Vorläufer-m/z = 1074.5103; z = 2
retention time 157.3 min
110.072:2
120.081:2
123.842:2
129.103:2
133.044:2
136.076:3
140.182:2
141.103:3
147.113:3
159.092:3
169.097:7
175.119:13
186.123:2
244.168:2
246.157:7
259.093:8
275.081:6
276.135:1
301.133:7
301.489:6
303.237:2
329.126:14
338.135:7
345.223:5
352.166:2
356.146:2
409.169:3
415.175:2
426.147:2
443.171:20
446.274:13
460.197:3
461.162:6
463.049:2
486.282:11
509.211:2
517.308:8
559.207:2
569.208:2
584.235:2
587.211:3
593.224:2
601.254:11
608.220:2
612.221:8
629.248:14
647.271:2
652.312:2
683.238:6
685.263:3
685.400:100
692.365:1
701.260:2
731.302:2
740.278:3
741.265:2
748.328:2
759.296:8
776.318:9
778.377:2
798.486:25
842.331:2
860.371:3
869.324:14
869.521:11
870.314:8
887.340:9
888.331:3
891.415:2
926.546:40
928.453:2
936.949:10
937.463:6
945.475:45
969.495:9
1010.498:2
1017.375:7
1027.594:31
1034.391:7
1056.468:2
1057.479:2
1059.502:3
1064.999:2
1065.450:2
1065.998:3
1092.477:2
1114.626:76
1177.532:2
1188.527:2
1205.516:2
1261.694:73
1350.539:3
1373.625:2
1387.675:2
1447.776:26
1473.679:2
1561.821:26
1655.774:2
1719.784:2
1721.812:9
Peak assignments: y1 +R at 175.119, y2 +A at 246.157, y3 +V at 345.223, y4 +T at 446.274, y5 +A at 517.308, y7 +PA at 685.400, y8 +L at 798.486, y9 +A at 869.521, y10 +G at 926.546, y11 +T at 1027.594, y12 +S at 1114.626, y13 +F at 1261.694, y14 +W at 1447.776, y15 +N at 1561.821, y18 2+ +PAC(cam) at 945.475, b2 +EE at 259.093, b3 +P at 356.146, b5 +AC(cam) at 587.211, b6 +N at 701.260, b7 +W at 887.340, b8 +F at 1034.391, b12 at 1350.539, y18-NH3 2+ at 936.949, b3-H2O at 338.135, b4-H2O at 409.169, b5-H2O at 569.208, b6-H2O at 683.238, b7-H2O at 869.324, b7-NH3 at 870.314, b8-NH3 at 1017.375, parent-NH3 2+ at 1065.998, PA-CO internal at 141.103, PA internal at 169.097, C(cam)N internal at 275.081, PAC(cam) internal at 329.126, PAC(cam)N internal at 443.171, C(cam)NW internal at 461.162, PAC(cam)NW internal at 629.248, PAC(cam)NWF internal at 776.318, F immonium at 120.081, C(cam) immonium at 133.044, W immonium at 159.092
Peptide: EEPAC(cam)NWFSTGALPAATVAR
ID confidence: near certain, 99%
Mods: carbamidomethylation on C5
Chemical formula: C94H142N26O30S
Theoretical neutral mass: 2147.0106 Da
Precursor mass error: -2.1 ppm
Intensity explained: 79%

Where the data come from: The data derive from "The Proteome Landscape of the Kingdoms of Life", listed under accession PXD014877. Experimental condition: organism: Gallus gallus; fraction: high-pH fraction 7. Digestion: trypsin. The fragmentation method was HCD, and the measurements were made on Q Exactive.